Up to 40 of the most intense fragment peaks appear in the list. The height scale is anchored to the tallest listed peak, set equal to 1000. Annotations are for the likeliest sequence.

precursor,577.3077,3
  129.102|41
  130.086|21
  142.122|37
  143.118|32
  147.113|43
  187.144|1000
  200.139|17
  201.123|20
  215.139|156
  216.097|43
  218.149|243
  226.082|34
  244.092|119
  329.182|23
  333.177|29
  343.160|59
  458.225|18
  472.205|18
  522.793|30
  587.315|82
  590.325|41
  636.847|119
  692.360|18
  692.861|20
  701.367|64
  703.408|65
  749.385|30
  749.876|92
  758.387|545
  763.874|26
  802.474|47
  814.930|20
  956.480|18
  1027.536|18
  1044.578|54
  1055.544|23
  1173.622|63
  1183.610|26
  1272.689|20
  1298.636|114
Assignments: 147.113 -> y1 +K; 218.149 -> y2 +A; 333.177 -> y3 +D; 590.325 -> y5 +TR; 703.408 -> y6 +L; 802.474 -> y7 +V; 1044.578 -> y9 +NQ; 522.793 -> y9++; 1173.622 -> y10 +E; 587.315 -> y10++; 1272.689 -> y11 +V; 636.847 -> y11++; 701.367 -> y12++ +E; 758.387 -> y13++ +N; 814.930 -> y14++ +I; 215.139 -> b2 +TI; 329.182 -> b3 +N; 458.225 -> b4 +E; 129.102 -> y1-H2O; 130.086 -> y1-NH3; 200.139 -> y2-H2O; 201.123 -> y2-NH3; 692.360 -> y12-H2O++; 692.861 -> y12-NH3++; 749.385 -> y13-H2O++; 749.876 -> y13-NH3++; 187.144 -> a2; 216.097 -> internal NE-CO; 226.082 -> internal NE-H2O; 244.092 -> internal NE; 343.160 -> internal NEV; 472.205 -> internal NEVE
Match: TINEVENQVLTRDAK
How sure: near certain
Molecular formula: C72H124N22O27
Theoretical neutral mass: 1728.9006 Da
Matched intensity: 92%
Cleavages seen: 12 of 14
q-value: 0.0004
Protein: Alpha-actinin-3 (Actn3, O88990)
Species: Mus musculus
Observed mass: 1728.901 Da
Order taken from the database: N7-Q8, T11-R12

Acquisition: Origin (species): Mus musculus. Recorded for this sample: extract: anion exchange (Resource Q) protein complex fraction, SDS-PAGE lane in-gel digest. enzyme=trypsin. Fragmentation was carried out by HCD, with Q Exactive as the instrument.